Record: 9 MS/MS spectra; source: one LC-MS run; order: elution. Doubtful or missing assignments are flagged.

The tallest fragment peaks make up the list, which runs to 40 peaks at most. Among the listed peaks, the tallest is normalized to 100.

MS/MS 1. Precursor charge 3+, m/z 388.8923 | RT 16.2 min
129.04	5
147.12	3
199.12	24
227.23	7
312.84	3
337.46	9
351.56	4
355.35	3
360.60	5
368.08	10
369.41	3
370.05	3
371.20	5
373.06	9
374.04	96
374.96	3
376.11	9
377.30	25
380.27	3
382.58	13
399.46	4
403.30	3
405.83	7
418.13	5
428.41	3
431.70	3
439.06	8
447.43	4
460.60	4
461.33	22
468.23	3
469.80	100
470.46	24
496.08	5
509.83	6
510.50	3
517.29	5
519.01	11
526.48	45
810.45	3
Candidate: LIKGEK(cam)YEK (confidence 40%); or LIKGEKYE(cam)K (confidence 25%); or LIKGE(cam)KYEK (confidence 5%); or another sequence or form (confidence 30%)
Measured neutral mass: 1163.655 Da
Peaks accounted for for the leading candidate: 469.80: y7++ | 526.48: y8++ | 377.30: y5++ | 199.12: a2+ | 337.46: b3-H2O+ | 405.83: y6++ | 227.23: b2+ | 509.83: b8++ | 147.12: y1+ | 312.84: y4++ | 355.35: b3+ | 810.45: y6+

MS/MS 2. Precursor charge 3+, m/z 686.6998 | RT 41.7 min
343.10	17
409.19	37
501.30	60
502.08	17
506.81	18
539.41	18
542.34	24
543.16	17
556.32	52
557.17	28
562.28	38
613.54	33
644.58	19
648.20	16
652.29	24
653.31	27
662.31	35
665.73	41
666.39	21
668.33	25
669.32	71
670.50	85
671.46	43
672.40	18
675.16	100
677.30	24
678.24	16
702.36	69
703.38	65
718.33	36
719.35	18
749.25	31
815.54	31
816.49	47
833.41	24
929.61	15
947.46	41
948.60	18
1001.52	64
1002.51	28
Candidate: LRGWLK(cam)SNVNDGVAQSTR (confidence 15%); or (cam)-LRGWLKSNVNDGVAQSTR (confidence 15%); or another sequence or form (confidence 70%)
Measured neutral mass: 2057.078 Da
Peaks accounted for for the leading candidate: 556.32: b9++ | 947.46: y9+ | 562.28: y5+ | 718.33: y7+ | 613.54: b10++ | 749.25: b13++ | 833.41: y8+ | 506.81: b8++ | 719.35: y7+ isotope | 948.60: y9+ isotope

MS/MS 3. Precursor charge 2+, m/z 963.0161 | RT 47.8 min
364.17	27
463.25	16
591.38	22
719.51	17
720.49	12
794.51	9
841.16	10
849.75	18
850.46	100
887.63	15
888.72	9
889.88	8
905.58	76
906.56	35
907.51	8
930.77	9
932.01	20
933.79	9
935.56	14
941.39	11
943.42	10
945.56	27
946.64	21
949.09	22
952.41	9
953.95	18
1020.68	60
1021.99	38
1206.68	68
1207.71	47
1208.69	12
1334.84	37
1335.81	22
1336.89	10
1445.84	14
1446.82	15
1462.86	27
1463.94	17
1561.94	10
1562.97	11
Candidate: LIHVQKWN(deam)GQETTLTR (confidence 85%); or LIHVQKWNGQ(deam)ETTLTR (confidence 10%)
Monoisotopic mass: 1924.0167 Da
Measured neutral mass: 1924.018 Da
Order not shown by the fragments: L1-H3, W7-R16
Peaks accounted for for the leading candidate: 905.58: y8+ or b7+ | 1206.68: y10+ | 1020.68: y9+ or b8+ | 1207.71: y10+ isotope | 1334.84: y11+ | 364.17: b3+ | 1462.86: y12+ | 1335.81: y11+ isotope | 591.38: y5+ or b5+ | 953.95: prec-H2O++ | 719.51: b6+ | 1463.94: y12+ isotope | 463.25: b4+ | 1446.82: y12-NH3+ isotope | 887.63: b7-H2O+ | 1445.84: y12-NH3+ | 1562.97: y13+ isotope | 1561.94: y13+ | 841.16: y14-H2O++

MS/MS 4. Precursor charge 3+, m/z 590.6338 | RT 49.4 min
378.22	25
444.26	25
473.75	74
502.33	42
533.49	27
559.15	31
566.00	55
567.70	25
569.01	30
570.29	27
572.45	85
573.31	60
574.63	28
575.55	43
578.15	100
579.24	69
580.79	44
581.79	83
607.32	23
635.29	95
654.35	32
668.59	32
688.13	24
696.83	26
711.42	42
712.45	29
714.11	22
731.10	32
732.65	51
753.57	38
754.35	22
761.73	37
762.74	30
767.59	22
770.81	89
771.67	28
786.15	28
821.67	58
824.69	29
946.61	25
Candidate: KAFSGYLGPDE(cam)SKWK (confidence 25%); or KAFSGYLGPD(cam)ESKWK (confidence 25%); or KAFSGYLGPDESK(cam)WK (confidence 20%); or another sequence or form (confidence 30%)
Measured neutral mass: 1768.880 Da
Peaks accounted for for the leading candidate: 473.75: y7++ | 821.67: y14++ | 502.33: y8++ | 654.35: b6+ | 559.15: y9++ | 786.15: y13++ | 444.26: y3-NH3+ | 946.61: y7+ | 767.59: b7+

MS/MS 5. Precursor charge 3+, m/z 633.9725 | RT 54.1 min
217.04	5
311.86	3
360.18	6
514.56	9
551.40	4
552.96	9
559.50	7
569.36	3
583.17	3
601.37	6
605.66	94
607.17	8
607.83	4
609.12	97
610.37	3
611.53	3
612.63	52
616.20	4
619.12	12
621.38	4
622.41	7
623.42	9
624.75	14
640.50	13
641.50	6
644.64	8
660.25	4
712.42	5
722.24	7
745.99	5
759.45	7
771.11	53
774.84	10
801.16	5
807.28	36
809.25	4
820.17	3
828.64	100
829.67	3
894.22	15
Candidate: IMDPNIVGNEH(cam)YDVAR (confidence 20%); or IMDPNIVGNE(cam)HYDVAR (confidence 15%); or another sequence or form (confidence 65%)
Measured neutral mass: 1898.896 Da
Peaks accounted for for the leading candidate: 828.64: y14++ | 609.12: y10++ | 771.11: y13++ | 894.22: y15++ | 514.56: y13+++ | 552.96: y14+++ | 623.42: y5+ | 559.50: y9++ | 360.18: b3+ | 217.04: a2+

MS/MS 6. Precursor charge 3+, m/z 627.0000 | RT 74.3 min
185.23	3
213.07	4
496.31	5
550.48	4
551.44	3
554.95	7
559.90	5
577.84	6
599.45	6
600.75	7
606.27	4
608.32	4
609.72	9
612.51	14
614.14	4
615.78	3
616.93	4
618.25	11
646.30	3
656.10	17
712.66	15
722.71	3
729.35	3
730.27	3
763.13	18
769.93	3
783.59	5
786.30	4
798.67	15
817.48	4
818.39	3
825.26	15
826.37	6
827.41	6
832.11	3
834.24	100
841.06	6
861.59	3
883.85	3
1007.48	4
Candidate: IVAATLSDPELFKEW(diox)K (confidence 35%); or another sequence or form (confidence 65%)
Measured neutral mass: 1877.978 Da
Peaks accounted for: 834.24: y14++ | 763.13: y12++ | 656.10: y10++ | 825.26: y14-H2O++ or y14-NH3++ | 798.67: y13++ | 712.66: y11++ | 612.51: y9++ | 554.95: y8++ | 213.07: b2+ | 185.23: a2+

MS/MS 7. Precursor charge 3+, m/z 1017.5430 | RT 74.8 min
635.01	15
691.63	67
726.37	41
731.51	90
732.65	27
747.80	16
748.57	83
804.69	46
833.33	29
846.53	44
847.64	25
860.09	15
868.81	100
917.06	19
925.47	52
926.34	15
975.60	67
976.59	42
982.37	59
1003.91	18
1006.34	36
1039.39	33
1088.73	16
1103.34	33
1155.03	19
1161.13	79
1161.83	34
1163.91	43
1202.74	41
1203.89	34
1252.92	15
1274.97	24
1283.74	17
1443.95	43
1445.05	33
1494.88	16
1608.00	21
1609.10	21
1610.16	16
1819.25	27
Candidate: FRGHLDNISNNLLIGAINIEN(deam)GKANSVR (confidence 90%); or FRGHLDNISNNLLIGAINIENGKAN(deam)SVR (confidence 5%)
Monoisotopic mass: 3049.6057 Da
Measured neutral mass: 3049.607 Da
Order not shown by the fragments: F1-D6, N7-S9, G22-R28
Peaks accounted for for the leading candidate: 868.81: b16++ | 731.51: y7+ | 975.60: y9+ | 691.63: b12++ | 982.37: b18++ | 925.47: b17++ | 804.69: b14++ | 846.53: y8+ | 1443.95: y14+ | 976.59: y9+ isotope | 1202.74: y11+ | 726.37: b6+ | 1006.34: y19++ | 1203.89: y11+ isotope | 1103.34: b20++ | 1445.05: y14+ isotope | 833.33: b15++ | 732.65: y7+ isotope | 847.64: y8+ isotope | 1608.00: b14+ | 1609.10: b14+ isotope | 1494.88: b13+ | 747.80: b13++ | 1088.73: y10+ | 635.01: b11++

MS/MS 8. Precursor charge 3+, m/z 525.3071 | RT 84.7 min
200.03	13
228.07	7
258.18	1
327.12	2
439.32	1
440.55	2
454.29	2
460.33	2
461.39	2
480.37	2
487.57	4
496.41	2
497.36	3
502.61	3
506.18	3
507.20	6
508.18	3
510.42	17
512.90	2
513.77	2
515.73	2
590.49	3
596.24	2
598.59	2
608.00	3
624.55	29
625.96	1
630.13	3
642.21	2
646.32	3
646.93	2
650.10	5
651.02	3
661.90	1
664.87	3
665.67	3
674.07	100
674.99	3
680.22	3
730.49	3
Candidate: (cam)-GLVGEIIKRFEQK (confidence 80%); or another sequence or form (confidence 20%)
Measured neutral mass: 1572.899 Da
Peaks accounted for: 674.07: y11++ | 624.55: y10++ | 200.03: a2+ | 228.07: b2+ | 730.49: y12++ | 327.12: b3+

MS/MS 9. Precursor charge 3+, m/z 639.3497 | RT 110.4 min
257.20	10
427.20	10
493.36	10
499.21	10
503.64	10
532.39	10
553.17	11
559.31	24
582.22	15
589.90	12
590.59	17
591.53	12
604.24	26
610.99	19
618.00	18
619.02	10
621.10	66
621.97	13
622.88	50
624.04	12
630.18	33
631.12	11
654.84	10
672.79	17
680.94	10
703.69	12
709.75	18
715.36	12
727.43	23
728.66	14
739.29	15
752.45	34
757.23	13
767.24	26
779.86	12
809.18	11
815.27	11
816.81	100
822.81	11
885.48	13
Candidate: (cam)-NLVNKEVMQMLVELAK (confidence 65%); or another sequence or form (confidence 35%)
Measured neutral mass: 1915.027 Da
Peaks accounted for: 816.81: y14++ | 622.88: b10++ | 767.24: y13++ | 559.31: y5+ | 709.75: y12++ | 885.48: b15++ | 493.36: b8++ | 257.20: a2+

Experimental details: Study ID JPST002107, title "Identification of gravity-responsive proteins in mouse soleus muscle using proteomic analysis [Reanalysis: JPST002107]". The sample was prepared from Mus musculus. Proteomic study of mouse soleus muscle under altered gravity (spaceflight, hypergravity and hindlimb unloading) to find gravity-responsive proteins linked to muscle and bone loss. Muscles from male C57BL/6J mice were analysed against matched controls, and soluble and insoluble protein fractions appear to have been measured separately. Sample conditions: strain: C57BL/6J; material: soleus muscle; treatment: hypergravity. The proteins underwent trypsin digestion. Instrument for these spectra: LTQ Orbitrap Elite. Expect fragment mass errors of up to 0.5 m/z.